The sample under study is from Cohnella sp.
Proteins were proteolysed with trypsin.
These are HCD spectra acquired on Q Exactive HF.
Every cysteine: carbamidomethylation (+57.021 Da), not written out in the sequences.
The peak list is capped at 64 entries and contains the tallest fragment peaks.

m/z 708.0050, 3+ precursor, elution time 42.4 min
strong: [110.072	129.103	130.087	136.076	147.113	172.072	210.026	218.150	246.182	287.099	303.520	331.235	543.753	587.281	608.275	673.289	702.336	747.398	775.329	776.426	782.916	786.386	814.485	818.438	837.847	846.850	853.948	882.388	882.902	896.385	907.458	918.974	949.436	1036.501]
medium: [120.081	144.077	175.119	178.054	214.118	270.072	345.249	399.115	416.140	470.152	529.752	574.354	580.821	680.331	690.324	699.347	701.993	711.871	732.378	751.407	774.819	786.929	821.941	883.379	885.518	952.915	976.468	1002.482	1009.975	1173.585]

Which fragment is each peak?
y1 +K at 147.113 | y2 +A at 218.150 | y3 +I at 331.235 | y6 +SGV at 574.354 | y9 +MSD at 907.458 | y10 +E at 1036.501 | y11++ +H at 587.281 | b6 at 673.289 | b8 +LY at 949.436 | b9++ +H at 543.753 | b10++ +E at 608.275 | b13++ +MSD at 774.819 | b15++ +SG at 846.850 | b16++ +V at 896.385 | y1-H2O at 129.103 | y1-NH3 at 130.087 | b15-H2O++ at 837.847 | parent-H2O+++ at 701.993 | int(GN-CO) at 144.077 | int(GN) at 172.072 | int(GND) at 287.099 | int(EGND) at 416.140 | imm H at 110.072 | imm Y at 136.076

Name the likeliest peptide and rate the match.
- TREGNDLYHEMSDSGVIAK, probability 99%